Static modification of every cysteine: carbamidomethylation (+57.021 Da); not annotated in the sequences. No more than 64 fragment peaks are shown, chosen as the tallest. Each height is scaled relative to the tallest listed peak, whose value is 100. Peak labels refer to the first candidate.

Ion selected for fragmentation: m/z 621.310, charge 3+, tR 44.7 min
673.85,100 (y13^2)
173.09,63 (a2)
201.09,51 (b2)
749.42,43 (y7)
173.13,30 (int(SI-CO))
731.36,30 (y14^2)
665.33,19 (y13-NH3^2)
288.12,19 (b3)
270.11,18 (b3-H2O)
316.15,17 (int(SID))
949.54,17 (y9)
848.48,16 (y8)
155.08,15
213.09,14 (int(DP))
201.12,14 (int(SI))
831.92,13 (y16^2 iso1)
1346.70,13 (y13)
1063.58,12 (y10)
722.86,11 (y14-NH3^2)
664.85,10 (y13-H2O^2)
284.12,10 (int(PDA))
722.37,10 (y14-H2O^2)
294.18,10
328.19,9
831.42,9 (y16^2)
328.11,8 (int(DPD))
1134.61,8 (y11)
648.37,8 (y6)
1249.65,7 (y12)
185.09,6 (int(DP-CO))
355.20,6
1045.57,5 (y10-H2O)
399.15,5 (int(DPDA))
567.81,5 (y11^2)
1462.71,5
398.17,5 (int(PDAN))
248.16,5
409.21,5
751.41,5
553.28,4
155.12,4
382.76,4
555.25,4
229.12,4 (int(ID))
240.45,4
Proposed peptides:
  AESIDPDANTVTTQSGKK, 0.99
Molecular formula: C76H128N22O32
Share of listed intensity explained: 88%
Bond coverage: 11 of 17
From protein: Sulfide-quinone reductase (sqr, O67931)
Species: Aquifex aeolicus
Precursor neutral mass: 1860.908 Da

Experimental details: This one is from Aquifex aeolicus. The sample: strain: VF5; material: cells; medium: SME mineral medium with H2/CO2 and thiosulfate; time: late exponential phase; extract: soluble fraction. Cleaved with trypsin. Precursors were fragmented using HCD; instrument: Q Exactive.